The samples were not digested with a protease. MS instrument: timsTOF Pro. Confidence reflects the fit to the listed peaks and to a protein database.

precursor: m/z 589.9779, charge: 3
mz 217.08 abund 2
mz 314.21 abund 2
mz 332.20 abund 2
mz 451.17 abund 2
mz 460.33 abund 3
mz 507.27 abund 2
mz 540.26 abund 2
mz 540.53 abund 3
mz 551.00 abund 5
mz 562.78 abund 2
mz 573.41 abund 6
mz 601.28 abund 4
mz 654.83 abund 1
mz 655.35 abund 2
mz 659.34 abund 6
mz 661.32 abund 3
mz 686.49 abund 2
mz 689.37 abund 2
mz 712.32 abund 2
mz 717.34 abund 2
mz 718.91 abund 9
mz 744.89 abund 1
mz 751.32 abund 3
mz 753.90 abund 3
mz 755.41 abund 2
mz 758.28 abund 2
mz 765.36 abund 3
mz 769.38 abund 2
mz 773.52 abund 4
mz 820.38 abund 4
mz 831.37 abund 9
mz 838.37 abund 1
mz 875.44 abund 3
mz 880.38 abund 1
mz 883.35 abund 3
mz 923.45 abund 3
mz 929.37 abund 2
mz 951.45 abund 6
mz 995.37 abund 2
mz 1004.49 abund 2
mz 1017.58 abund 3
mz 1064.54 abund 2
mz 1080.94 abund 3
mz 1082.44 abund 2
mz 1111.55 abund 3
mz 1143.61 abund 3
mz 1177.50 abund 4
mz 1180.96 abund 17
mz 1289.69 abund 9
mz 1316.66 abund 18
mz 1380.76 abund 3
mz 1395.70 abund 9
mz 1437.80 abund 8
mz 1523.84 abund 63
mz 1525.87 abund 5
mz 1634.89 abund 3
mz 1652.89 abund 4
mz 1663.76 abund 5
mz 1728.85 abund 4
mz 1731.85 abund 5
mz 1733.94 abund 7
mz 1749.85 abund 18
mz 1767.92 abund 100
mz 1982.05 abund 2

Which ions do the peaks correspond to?
m/z 1767.92: prec
m/z 1523.84: y14
m/z 718.91: y13^2
m/z 573.41: y5
m/z 773.52: y7
m/z 1177.50: b11-18
m/z 1652.89: y15
m/z 1634.89: y15-18
m/z 460.33: y4
m/z 686.49: y6
m/z 1082.44: b10
m/z 217.08: a2
m/z 880.38: b8

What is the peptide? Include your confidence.
1. DESFTRGSDSLIKGKK (99%)

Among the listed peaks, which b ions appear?
b8 and b10.